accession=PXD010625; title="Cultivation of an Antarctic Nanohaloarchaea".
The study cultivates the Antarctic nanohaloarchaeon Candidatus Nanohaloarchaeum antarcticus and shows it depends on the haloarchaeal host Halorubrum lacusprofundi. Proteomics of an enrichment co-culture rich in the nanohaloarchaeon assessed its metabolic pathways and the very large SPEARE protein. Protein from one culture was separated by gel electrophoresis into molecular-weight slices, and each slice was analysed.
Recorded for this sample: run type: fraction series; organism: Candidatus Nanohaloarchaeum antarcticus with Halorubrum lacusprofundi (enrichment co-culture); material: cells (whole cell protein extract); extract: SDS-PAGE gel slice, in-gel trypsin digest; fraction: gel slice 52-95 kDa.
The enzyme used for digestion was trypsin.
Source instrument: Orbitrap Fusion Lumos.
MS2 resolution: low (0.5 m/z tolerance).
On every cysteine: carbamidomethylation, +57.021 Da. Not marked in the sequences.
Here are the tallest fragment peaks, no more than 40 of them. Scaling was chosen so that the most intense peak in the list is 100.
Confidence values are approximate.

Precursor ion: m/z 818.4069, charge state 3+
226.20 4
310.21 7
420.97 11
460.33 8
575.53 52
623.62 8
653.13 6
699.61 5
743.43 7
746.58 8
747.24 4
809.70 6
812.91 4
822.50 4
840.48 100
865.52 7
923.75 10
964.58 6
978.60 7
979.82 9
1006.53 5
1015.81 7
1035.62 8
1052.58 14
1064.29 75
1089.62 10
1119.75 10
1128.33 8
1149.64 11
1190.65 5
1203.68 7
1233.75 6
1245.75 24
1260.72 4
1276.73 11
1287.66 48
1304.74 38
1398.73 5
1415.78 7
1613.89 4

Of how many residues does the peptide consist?
Length: 24 residues.

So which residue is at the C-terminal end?
Residue: arginine (R).

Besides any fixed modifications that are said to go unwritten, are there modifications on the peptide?
No, nothing to report.

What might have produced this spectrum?
TPQPAIGDREPAAPPDPPADAVDR [0.99]

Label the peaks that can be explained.
460.33 is y4 | 743.43 is y7 +PAD | 840.48 is y8 +P | 420.97 is y8++ | 1052.58 is y10 +PD | 1149.64 is y11 +P | 923.75 is y18++ | 979.82 is y19++ +I | 1015.81 is y20++ +A | 1064.29 is y21++ +P | 1128.33 is y22++ +Q | 1233.75 is b12 | 1304.74 is b13 +A | 653.13 is b13++ | 1613.89 is b16 +PPD | 822.50 is y8-H2O | 1035.62 is y10-NH3 | 1203.68 is y12-NH3 | 1006.53 is y20-H2O++ | 746.58 is y22-H2O+++ | 310.21 is b3-NH3 | 1276.73 is a13 | 575.53 is y11++ or y5

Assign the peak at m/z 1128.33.
m/z: 1128.33 | Ion: y22++ | Description: the last 22 residues (QPAIGDREPAAPPDPPADAVDR), charge 2+

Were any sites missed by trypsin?
1 missed, following R9.

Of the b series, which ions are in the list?
b12, b13 and b16.